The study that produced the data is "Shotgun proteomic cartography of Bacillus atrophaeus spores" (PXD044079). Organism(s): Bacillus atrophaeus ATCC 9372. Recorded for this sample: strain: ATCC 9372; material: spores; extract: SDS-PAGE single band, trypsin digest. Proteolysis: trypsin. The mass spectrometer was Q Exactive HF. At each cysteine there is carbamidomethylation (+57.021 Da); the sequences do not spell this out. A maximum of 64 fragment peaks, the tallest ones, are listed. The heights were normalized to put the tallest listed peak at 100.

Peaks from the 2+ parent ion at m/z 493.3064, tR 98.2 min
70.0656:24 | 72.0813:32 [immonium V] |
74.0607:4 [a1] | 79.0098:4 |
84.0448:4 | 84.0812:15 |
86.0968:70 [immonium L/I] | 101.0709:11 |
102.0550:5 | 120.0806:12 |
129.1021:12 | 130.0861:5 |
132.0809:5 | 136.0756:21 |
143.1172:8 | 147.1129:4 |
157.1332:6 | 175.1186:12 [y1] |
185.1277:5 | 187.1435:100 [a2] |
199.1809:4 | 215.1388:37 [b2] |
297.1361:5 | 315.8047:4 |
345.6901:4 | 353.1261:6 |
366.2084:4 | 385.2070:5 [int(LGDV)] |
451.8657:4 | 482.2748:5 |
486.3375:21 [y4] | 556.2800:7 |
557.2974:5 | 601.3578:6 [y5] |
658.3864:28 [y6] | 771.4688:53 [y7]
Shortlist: {"TLLGDVLVR": 0.99}
Matched intensity: 66%
Cleavages seen: 5 of 8
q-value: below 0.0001
Protein's organism: Bacillus atrophaeus